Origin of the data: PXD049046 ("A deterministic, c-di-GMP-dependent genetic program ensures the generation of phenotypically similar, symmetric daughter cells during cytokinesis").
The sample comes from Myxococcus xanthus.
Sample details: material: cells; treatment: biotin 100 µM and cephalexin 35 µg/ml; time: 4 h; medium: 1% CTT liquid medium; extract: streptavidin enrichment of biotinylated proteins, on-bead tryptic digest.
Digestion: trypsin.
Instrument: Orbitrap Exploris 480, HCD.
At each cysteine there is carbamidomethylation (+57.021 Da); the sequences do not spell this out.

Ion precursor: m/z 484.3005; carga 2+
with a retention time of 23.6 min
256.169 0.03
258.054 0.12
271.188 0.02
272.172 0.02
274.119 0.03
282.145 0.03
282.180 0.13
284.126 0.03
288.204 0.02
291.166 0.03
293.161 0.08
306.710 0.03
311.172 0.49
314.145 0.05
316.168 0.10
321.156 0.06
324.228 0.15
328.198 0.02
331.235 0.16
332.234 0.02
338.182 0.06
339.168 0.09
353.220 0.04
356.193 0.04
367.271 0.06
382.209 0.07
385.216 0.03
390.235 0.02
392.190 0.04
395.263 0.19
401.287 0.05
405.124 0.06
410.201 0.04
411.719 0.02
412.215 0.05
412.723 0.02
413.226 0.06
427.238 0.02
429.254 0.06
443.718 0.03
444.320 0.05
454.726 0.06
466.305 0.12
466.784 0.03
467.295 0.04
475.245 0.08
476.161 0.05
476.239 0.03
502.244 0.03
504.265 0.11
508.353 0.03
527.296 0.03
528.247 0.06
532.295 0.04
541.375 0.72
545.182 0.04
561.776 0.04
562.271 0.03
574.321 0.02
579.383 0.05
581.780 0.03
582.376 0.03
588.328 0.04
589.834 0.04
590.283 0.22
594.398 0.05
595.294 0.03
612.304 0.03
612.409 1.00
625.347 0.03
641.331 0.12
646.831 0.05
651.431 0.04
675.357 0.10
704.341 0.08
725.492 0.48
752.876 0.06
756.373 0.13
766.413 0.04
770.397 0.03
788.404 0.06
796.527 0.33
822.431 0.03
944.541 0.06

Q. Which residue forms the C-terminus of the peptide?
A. K, lysine.

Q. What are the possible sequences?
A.
- GNALAPLLAK, probability 0.99

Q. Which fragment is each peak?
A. 271.19 y5²⁺ | 282.18 internal LAP | 306.71 y6²⁺ | 324.23 internal PLL | 328.20 a4 | 331.24 y3 | 338.18 b4-H2O | 339.17 b4-NH3 | 353.22 internal ALAP | 356.19 b4 | 395.26 internal LAPL | 410.20 b5-NH3 | 427.24 b5 | 444.32 y4 | 541.38 y5 | 612.41 y6 | 725.49 y7 | 796.53 y8

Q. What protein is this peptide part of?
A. Serine/threonine-protein kinase pkn2 (pkn2, P54736), residues 576 to 585; number of other genes with the same peptide: 2.

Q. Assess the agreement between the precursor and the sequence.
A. The expected m/z is 484.3004, making the error +0.2 ppm.

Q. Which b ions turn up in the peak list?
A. b4 and b5.